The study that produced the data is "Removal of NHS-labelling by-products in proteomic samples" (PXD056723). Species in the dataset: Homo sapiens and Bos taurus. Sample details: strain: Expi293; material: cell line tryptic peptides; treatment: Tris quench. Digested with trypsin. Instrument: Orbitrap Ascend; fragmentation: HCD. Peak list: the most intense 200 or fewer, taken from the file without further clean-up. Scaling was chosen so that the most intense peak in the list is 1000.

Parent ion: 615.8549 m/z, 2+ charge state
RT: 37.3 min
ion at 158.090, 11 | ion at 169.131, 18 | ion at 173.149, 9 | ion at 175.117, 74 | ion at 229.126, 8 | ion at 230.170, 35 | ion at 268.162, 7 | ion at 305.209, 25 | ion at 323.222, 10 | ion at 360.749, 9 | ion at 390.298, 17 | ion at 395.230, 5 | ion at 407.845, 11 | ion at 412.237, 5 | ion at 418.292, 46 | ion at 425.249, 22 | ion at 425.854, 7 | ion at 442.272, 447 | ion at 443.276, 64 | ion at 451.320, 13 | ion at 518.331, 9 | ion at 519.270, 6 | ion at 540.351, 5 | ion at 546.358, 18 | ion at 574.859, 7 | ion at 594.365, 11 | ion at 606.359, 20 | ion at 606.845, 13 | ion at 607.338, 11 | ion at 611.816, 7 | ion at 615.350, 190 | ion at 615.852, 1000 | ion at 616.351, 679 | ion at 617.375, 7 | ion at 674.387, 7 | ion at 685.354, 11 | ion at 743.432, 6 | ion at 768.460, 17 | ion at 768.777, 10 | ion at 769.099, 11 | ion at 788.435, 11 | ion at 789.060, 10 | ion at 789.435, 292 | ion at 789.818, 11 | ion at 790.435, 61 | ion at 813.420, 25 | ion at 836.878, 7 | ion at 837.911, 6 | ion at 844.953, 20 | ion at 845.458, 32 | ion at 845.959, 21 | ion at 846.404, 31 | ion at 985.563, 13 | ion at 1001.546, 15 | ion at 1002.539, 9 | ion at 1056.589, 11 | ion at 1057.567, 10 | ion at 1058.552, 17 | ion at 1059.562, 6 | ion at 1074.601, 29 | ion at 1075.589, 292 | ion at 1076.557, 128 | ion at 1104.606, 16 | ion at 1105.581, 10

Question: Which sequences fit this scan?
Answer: [TMTpro]-IQAGDPVAR, probability 0.99

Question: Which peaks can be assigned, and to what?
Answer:
y1-NH3	158.090
y1	175.117
y2-NH3	229.126
int(PVA)	268.162
whole tag	305.209
a1	390.298
b1	418.292
y4-NH3	425.249
y4	442.272
y4 M+1	443.276
precursor-H2O(2+)	606.845
precursor-NH3(2+)	607.338
precursor(2+)	615.852
precursor(2+) M+1	616.351
y7	685.354
b5	789.435
b5 M+1	790.435
y8	813.420
b7	985.563
b8	1056.589

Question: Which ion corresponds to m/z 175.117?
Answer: m/z 175.117, ion y1, the last residue (R), charge 1+.